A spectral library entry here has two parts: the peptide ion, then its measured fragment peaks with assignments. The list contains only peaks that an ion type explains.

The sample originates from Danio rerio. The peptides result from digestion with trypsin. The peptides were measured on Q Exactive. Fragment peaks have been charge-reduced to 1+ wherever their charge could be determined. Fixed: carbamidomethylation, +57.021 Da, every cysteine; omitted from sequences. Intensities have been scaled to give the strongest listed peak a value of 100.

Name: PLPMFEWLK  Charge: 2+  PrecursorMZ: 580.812
102.055:6 = immonium E
120.081:35 = immonium F
129.102:15 = y1-H2O
130.086:8 = y1-NH3
147.113:18 = y1
159.092:14 = immonium W
183.149:100 = a2
201.105:14 = internal PM-CO
211.144:25 = b2
229.100:11 = internal PM
260.197:6 = y2
272.174:4 = internal WL-CO
277.119:3 = internal FE
300.171:2 = internal WL
376.167:6 = internal PMF
408.160:3 = internal MFE
446.276:11 = y3
463.200:7 = internal FEW
505.209:18 = internal PMFE
557.304:2 = y4-H2O
575.315:4 = y4
691.287:12 = internal PMFEW
722.388:19 = y5
804.373:10 = internal PMFEWL
853.426:19 = y6
950.479:89 = y7
Match confidence: almost certain, 99%

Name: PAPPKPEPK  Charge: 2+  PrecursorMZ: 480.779
129.102:11 = y1-H2O
130.086:3 = y1-NH3
141.102:29 = a2
147.113:5 = y1
169.097:20 = b2
195.113:1 = internal PP
226.155:8 = y2-H2O
244.165:22 = y2
323.207:5 = internal PPK
348.206:5 = y6 2+
452.250:2 = y4-H2O
470.261:10 = y4
549.302:14 = internal PPKPE
598.356:2 = y5
695.407:20 = y6
717.398:1 = b7
774.451:4 = y7-H2O
792.461:100 = y7
Match confidence: almost certain, 99%

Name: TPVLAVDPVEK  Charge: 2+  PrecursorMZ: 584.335
102.055:10 = immonium E
129.102:20 = y1-H2O
130.086:9 = y1-NH3
147.113:20 = y1
157.133:7 = internal LA-CO
169.133:44 = internal PV-CO
171.113:41 = a2
181.097:4 = b2-H2O
185.092:3 = internal DP-CO
185.128:5 = internal LA
185.165:18 = internal VL-CO
197.128:38 = internal PV
199.108:41 = b2
201.123:5 = internal VE-CO
213.088:2 = internal DP
213.160:17 = internal VL
229.117:2 = internal VE
258.146:14 = y2-H2O
276.156:18 = y2
280.164:10 = b3-H2O
298.176:51 = b3
310.211:12 = internal PVL
312.153:4 = internal VDP
326.170:13 = internal PVE
381.248:5 = internal PVLA
383.266:5 = a4
393.249:3 = b4-H2O
399.224:4 = internal LAVD
411.261:13 = b4
464.285:3 = b5-H2O
472.276:100 = y4
480.318:2 = internal PVLAV
482.303:7 = b5
581.362:3 = b6
587.302:18 = y5
595.344:4 = internal PVLAVD
686.371:15 = y6
696.389:9 = b7
757.408:61 = y7
870.492:73 = y8
969.557:24 = y9
1066.612:18 = y10
Match confidence: almost certain, 99%

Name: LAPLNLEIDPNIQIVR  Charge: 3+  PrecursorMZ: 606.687
101.071:5 = immonium Q
102.055:14 = immonium E
157.134:13 = a2
158.092:3 = y1-NH3
175.119:21 = y1
185.128:10 = b2
274.187:10 = y2
325.187:32 = internal PLN
327.130:3 = internal DPN
357.176:6 = internal NLE
387.271:22 = y3
438.272:11 = internal PLNL
509.306:4 = b5
515.330:41 = y4
567.313:20 = internal PLNLE
622.393:4 = b6
628.415:23 = y5
680.398:7 = internal PLNLEI
742.457:14 = y6
751.435:7 = b7
822.485:20 = y7-NH3
839.509:100 = y7
954.539:11 = y8
1067.625:5 = y9
Match confidence: almost certain, 99%

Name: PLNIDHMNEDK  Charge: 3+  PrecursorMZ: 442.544
101.108:5 = immonium K
102.055:8 = immonium E
110.071:87 = immonium H
129.103:49 = y1-H2O
130.086:46 = y1-NH3
147.113:61 = y1
183.149:100 = a2
200.139:40 = internal LN-CO
211.144:20 = b2
228.134:37 = internal LN
253.093:9 = internal DH
262.141:40 = y2
325.187:10 = b3
345.680:5 = b6 2+
359.119:9 = internal NED
373.173:9 = y3-H2O
387.167:10 = y6 2+
505.224:19 = y4
553.296:6 = b5
636.266:32 = y5
690.353:7 = b6
773.318:13 = y6
888.345:23 = y7
1001.428:11 = y8
1115.477:21 = y9
1228.562:13 = y10
Match confidence: almost certain, 99%